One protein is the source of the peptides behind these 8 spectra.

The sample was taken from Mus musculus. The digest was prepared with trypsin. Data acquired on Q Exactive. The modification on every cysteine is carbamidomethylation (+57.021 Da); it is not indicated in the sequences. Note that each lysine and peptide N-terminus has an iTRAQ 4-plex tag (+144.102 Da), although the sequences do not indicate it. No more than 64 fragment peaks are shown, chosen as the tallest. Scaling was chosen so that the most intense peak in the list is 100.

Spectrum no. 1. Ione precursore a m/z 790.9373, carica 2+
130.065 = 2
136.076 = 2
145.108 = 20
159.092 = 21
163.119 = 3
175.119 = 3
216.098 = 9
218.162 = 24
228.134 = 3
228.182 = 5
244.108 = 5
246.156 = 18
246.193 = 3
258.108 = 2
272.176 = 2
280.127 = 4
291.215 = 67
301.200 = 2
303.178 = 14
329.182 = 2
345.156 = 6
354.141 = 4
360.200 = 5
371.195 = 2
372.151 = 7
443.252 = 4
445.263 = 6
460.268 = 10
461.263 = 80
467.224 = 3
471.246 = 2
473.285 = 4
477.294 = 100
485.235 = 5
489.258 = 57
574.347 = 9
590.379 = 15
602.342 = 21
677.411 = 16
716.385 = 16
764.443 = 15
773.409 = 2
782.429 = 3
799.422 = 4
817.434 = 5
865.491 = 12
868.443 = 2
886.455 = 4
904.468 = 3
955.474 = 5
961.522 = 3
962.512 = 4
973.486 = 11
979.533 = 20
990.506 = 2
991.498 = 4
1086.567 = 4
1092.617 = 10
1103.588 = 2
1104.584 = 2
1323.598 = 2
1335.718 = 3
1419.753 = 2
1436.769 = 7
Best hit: TGWINTSSIWK [confident]
Marked peaks:
ion	m/z
tag ion	145.108
immonium W	159.092
int NT	216.098
a1	218.162
int IN	228.134
int GW	244.108
b1	246.156
y1	291.215
b2	303.178
int INT	329.182
y2-NH3	460.268
a3	461.263
b3-H2O	471.246
y2	477.294
b3	489.258
a4	574.347
y3	590.379
b4	602.342
y4	677.411
b5	716.385
y5	764.443
parent-NH3++	782.429
b6-H2O	799.422
b6	817.434
y6	865.491
b7-H2O	886.455
b7	904.468
y7-H2O	961.522
y7-NH3	962.512
b8-H2O	973.486
y7	979.533
b8	991.498
b9-H2O	1086.567
y8	1092.617
b9	1104.584
y10	1335.718

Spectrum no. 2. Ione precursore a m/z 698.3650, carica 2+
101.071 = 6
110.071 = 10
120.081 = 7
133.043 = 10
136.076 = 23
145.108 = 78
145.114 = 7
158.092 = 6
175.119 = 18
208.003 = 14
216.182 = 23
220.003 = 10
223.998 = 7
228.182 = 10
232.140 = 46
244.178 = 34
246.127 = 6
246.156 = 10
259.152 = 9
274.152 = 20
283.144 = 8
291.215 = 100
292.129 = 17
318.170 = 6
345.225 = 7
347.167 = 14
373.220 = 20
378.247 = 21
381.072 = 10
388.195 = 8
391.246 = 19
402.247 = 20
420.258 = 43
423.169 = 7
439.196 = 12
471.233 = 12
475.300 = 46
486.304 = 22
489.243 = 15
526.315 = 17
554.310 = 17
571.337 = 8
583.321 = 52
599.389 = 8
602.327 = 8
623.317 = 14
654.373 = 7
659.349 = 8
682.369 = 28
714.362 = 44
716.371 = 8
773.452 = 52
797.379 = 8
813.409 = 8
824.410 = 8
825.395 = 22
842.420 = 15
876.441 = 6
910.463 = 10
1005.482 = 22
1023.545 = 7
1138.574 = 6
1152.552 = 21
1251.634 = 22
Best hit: VFYQMYEK [confident]
Marked peaks:
ion	m/z
immonium Q	101.071
immonium F	120.081
immonium Y	136.076
tag ion	145.108
a1	216.182
b1	244.178
y1	291.215
int YQ	292.129
b2	391.246
y2-H2O	402.247
y2	420.258
int YQM	423.169
int FYQ	439.196
a3	526.315
b3	554.310
y3	583.321
a4	654.373
b4	682.369
y4	714.362
b5	813.409
y5-H2O	824.410
y5-NH3	825.395
y5	842.420
y6	1005.482
y7	1152.552

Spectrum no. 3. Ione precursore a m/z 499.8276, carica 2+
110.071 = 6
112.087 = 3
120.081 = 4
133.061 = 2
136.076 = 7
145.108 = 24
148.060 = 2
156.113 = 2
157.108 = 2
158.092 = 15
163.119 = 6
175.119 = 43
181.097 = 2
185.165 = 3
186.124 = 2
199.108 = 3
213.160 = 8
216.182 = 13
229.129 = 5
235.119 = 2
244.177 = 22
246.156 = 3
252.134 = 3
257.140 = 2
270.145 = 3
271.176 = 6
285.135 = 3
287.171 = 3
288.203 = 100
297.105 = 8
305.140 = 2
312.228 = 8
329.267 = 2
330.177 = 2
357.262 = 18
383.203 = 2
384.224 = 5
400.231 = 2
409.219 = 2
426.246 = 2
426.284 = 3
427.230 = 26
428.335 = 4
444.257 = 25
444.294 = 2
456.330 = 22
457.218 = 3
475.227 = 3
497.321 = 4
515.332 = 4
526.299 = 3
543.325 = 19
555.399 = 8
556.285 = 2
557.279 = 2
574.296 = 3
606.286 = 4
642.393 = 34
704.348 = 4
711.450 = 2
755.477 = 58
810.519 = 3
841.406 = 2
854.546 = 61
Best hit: VIVVPTAR [confident]
Marked peaks:
ion	m/z
immonium R-NH3	112.087
tag ion	145.108
y1-H2O	157.108
y1-NH3	158.092
y1	175.119
int PT-H2O	181.097
int IV-CO	185.165
int PT	199.108
int IV	213.160
a1	216.182
y2-NH3	229.129
b1	244.177
y2	246.156
int PTA-H2O	252.134
int PTA	270.145
int IVV	312.228
a2	329.267
y3-NH3	330.177
b2	357.262
y4-H2O	426.246
y4-NH3	427.230
a3	428.335
y4	444.257
b3	456.330
y5-NH3	526.299
y5	543.325
b4	555.399
y6	642.393
y7	755.477

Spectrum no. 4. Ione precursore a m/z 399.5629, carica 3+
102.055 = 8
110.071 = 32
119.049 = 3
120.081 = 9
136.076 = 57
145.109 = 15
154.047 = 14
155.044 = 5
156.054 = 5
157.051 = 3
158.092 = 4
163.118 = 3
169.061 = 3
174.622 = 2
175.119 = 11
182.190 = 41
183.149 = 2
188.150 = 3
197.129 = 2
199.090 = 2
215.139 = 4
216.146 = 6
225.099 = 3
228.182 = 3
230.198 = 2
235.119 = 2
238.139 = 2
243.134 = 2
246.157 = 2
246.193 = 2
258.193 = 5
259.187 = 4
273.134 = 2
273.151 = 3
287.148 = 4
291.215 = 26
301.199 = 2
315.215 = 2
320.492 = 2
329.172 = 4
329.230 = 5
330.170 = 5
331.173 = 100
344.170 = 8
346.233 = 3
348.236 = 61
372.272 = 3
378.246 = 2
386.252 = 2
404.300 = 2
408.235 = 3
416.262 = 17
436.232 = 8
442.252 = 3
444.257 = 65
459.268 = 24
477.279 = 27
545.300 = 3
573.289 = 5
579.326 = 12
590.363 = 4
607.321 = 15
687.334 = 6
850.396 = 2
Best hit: ADLYLEGK [confident]
Marked peaks:
ion	m/z
immonium E	102.055
immonium Y	136.076
tag ion	145.109
y2++	174.622
a1	188.150
int LE-CO	215.139
b1	216.146
int LE	243.134
y1	291.215
b2	331.173
y2	348.236
a3	416.262
b3	444.257
y3-H2O	459.268
y3	477.279
a4	579.326
y4	590.363
b4	607.321

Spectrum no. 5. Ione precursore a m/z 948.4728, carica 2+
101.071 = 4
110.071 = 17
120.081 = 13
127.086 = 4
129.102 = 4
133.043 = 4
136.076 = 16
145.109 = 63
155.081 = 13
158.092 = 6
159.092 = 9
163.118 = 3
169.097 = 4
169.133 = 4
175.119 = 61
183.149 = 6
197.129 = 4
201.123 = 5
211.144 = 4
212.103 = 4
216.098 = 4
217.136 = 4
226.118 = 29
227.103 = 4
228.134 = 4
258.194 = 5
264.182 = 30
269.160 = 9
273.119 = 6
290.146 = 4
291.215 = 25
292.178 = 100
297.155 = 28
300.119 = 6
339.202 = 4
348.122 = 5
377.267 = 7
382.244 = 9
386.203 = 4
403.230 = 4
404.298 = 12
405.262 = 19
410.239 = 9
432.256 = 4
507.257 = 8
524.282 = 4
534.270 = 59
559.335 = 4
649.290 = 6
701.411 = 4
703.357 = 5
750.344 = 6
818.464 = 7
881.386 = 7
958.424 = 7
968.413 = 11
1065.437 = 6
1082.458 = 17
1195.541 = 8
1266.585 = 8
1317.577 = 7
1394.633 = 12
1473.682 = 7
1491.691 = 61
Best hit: FIPGAALNSMTDMLDR [confident]
Marked peaks:
ion	m/z
immonium F	120.081
int PG-CO	127.086
tag ion	145.109
int PG	155.081
y1-NH3	158.092
y1	175.119
int IP-CO	183.149
int IP	211.144
int PGA	226.118
int LN	228.134
a1	264.182
y2-NH3	273.119
y2	290.146
b1	292.178
int PGAA	297.155
int IPGA	339.202
int MTD	348.122
a2	377.267
y3-NH3	386.203
y3	403.230
b2	405.262
int PGAAL	410.239
int PGAALN	524.282
y4	534.270
b4	559.335
b6	701.411
y6	750.344
y7	881.386
y8	968.413
y9-NH3	1065.437
y9	1082.458
y10	1195.541
y11	1266.585
y13	1394.633
y14-H2O	1473.682
y14	1491.691

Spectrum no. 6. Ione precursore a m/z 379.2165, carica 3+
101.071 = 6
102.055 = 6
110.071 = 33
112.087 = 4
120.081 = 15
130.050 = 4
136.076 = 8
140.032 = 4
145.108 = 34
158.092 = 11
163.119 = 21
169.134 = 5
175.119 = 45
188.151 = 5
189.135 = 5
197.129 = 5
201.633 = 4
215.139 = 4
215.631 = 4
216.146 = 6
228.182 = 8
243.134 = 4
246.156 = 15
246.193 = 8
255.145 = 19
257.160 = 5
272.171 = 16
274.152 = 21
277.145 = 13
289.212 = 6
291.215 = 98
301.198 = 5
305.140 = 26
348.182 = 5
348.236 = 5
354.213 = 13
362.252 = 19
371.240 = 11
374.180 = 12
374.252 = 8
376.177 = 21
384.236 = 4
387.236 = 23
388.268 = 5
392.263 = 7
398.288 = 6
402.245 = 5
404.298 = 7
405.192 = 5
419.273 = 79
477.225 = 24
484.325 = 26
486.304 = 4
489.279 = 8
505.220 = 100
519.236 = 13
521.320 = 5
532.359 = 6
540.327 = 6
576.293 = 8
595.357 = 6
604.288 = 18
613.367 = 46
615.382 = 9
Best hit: CAEVIGAK [confident]
Marked peaks:
ion	m/z
immonium E	102.055
tag ion	145.108
a1	277.145
y1	291.215
b1	305.140
a2	348.182
y2	362.252
b2	376.177
y3-NH3	402.245
y3	419.273
a3	477.225
b3	505.220
y4	532.359
a4	576.293
b4	604.288

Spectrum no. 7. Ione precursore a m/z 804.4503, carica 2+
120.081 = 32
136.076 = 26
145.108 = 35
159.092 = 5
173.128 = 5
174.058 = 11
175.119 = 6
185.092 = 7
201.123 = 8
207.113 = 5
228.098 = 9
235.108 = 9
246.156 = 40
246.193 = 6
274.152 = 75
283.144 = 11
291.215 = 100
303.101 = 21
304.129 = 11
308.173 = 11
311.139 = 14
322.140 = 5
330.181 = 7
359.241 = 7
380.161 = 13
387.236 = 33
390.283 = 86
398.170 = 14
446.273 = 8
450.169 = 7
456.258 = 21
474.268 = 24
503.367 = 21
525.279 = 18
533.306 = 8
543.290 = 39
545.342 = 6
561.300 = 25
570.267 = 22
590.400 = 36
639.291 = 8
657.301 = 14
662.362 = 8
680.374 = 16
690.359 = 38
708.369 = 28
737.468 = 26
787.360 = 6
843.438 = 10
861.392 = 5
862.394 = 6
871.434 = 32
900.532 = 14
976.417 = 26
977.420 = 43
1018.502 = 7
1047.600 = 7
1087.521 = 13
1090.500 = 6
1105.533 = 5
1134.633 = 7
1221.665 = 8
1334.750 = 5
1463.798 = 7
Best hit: ELSSFYFSIVK [confident]
Marked peaks:
ion	m/z
immonium F	120.081
immonium Y	136.076
tag ion	145.108
int LS-CO	173.128
int LS	201.123
int SF-CO	207.113
int SF	235.108
a1	246.156
b1	274.152
int FY-CO	283.144
y1	291.215
int SSF-H2O	304.129
int FY	311.139
int SSF	322.140
a2	359.241
int SFY-H2O	380.161
b2	387.236
y2	390.283
int SFY	398.170
a3	446.273
b3-H2O	456.258
b3	474.268
y3	503.367
a4	533.306
b4-H2O	543.290
b4	561.300
y4	590.400
a5	680.374
b5-H2O	690.359
b5	708.369
y5	737.468
a6	843.438
b6	871.434
y6	900.532
b7	1018.502
y7	1047.600
b8-H2O	1087.521
b8	1105.533
y8	1134.633
y9	1221.665
y10	1334.750

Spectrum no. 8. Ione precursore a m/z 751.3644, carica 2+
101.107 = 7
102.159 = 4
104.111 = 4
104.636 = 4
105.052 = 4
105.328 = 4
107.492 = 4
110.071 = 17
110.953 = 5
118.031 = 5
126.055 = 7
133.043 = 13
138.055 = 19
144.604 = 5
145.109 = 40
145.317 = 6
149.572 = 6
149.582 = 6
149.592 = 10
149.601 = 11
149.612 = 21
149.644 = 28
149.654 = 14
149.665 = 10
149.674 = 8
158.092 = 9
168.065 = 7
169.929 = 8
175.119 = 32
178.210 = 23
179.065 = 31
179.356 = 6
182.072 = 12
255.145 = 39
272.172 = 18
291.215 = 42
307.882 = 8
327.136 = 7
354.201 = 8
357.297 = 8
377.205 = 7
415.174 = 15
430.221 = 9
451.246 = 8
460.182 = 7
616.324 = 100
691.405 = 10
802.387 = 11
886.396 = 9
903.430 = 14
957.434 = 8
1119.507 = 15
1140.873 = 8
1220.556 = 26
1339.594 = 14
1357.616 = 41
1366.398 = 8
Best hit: HTSETADALCPR [confident]
Marked peaks:
ion	m/z
immonium H	110.071
immonium C(cam)	133.043
tag ion	145.109
y1-NH3	158.092
y1	175.119
y2-NH3	255.145
y2	272.172
y3-NH3	415.174
int DALC	460.182
y5	616.324
y7	802.387
b7	886.396
y8	903.430
b8	957.434
y10	1119.507
y11	1220.556

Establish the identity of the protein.
Isoleucine--tRNA ligase, mitochondrial (Iars2, Q8BIJ6).

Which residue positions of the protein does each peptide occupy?
VFYQMYEK (226-233), FIPGAALNSMTDMLDR (501-516), ADLYLEGK (618-625), ELSSFYFSIVK (793-803), TGWINTSSIWK (861-871), VIVVPTAR (977-984), HTSETADALCPR (993-1004), CAEVIGAK (1005-1012).

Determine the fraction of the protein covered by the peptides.
82 of 1012 amino acid residues (8%).